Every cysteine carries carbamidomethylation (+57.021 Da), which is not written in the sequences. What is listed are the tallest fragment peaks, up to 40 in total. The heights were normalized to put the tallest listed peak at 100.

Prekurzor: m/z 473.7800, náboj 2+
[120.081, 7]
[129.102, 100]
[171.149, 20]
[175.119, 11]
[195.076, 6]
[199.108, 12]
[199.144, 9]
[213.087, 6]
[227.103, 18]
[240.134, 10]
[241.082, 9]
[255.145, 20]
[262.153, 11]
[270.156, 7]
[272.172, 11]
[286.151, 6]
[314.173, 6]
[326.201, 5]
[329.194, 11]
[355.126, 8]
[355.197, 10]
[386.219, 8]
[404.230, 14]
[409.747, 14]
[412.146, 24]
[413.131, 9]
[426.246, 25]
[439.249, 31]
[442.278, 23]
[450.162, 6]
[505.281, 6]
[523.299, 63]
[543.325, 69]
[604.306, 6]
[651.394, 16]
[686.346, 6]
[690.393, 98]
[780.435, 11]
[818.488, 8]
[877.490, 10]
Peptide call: QKFTGLPR, probability 0.90
Chemical formula: C43H71N13O11 | Cleavages seen: 6 of 7 | Protein: Serine/threonine-protein kinase PAK 4 (PAK4, O96013) | Protein's organism: Homo sapiens | Residues whose order the peaks leave open: G5-L6
Peak assignments: 175.119 -> y(1), 272.172 -> y(2), 442.278 -> y(4), 543.325 -> y(5), 690.393 -> y(6), 818.488 -> y(7), 409.747 -> y(7)++, 404.230 -> b(3), 505.281 -> b(4), 255.145 -> y(2)-NH3, 240.134 -> b(2)-NH3, 386.219 -> b(3)-H2O, 329.194 -> b(6)-H2O++, 120.081 -> imm. F

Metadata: Source organism: Homo sapiens. The fragments were produced by HCD.